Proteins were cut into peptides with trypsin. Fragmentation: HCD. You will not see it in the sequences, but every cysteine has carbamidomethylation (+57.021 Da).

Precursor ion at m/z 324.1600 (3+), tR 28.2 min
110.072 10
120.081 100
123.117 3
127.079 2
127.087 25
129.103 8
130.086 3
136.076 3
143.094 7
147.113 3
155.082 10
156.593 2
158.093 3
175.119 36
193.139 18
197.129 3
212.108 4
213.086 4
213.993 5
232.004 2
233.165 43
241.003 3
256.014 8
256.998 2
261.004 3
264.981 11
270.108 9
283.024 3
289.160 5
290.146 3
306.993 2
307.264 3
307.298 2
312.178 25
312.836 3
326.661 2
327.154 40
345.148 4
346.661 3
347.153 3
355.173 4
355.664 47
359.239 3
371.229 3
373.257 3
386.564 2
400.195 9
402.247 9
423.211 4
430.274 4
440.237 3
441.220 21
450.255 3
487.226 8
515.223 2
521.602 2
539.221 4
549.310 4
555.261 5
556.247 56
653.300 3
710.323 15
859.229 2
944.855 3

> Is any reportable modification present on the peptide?
Yes, list deamidation on Q6.

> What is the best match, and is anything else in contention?
FIGPDQ[+0.9840]HR, fairly confident, 90%

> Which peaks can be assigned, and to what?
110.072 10 imm H
120.081 100 imm F
123.117 3 n/a
127.079 2 n/a
127.087 25 int. GP-28
129.103 8 n/a
130.086 3 n/a
136.076 3 n/a
143.094 7 n/a
147.113 3 n/a
155.082 10 int. GP
156.593 2 y2^2+
158.093 3 y1-17
175.119 36 y1
193.139 18 n/a
197.129 3 n/a
212.108 4 n/a
213.086 4 int. PD
213.993 5 n/a
232.004 2 n/a
233.165 43 a2
241.003 3 n/a
256.014 8 n/a
256.998 2 n/a
261.004 3 n/a
264.981 11 n/a
270.108 9 int. GPD
283.024 3 n/a
289.160 5 n/a
290.146 3 n/a
306.993 2 n/a
307.264 3 n/a
307.298 2 n/a
312.178 25 y2
312.836 3 n/a
326.661 2 n/a
327.154 40 y5^2+
345.148 4 n/a
346.661 3 y6-18^2+
347.153 3 y6-17^2+
355.173 4 n/a
355.664 47 y6^2+
359.239 3 n/a
371.229 3 n/a
373.257 3 n/a
386.564 2 n/a
400.195 9 n/a
402.247 9 n/a
423.211 4 y3-18
430.274 4 n/a
440.237 3 n/a
441.220 21 y3
450.255 3 n/a
487.226 8 n/a
515.223 2 n/a
521.602 2 n/a
539.221 4 y4-17
549.310 4 n/a
555.261 5 n/a
556.247 56 y4
653.300 3 y5
710.323 15 y6
859.229 2 n/a
944.855 3 n/a

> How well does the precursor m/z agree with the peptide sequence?
The m/z calculates to 324.1629, so the error is -8.9 ppm.

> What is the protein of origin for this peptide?
Small ribosomal subunit protein mS39 (PTCD3, Q96EY7), residues 447 to 454.

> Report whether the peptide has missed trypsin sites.
The peptide contains none.